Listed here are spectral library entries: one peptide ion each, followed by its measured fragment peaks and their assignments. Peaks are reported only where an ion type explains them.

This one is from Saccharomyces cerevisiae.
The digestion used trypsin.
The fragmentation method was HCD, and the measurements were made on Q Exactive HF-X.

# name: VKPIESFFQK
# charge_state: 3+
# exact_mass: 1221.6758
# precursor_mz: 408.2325
n,mass/charge,Rel. Int.,ion
1,86.10,29,imm. L/I
2,101.07,10,imm. Q
3,102.06,31,imm. E
4,120.08,100,imm. F
5,129.10,86,y1-H2O
6,130.09,14,y1-NH3
7,147.11,24,y1
8,207.11,20,internal-SF-CO
9,211.14,17,b2-NH3
10,228.17,7,b2
11,235.11,8,internal-SF
12,257.16,16,y2-H2O
13,258.14,26,y2-NH3
14,275.17,15,y2
15,276.13,18,internal-FQ
16,340.19,15,internal-PIE
17,422.24,44,y3
18,569.31,16,y4
19,656.34,29,y5
20,767.37,8,y6-H2O
21,785.38,8,y6
END
Est. probability: 0.99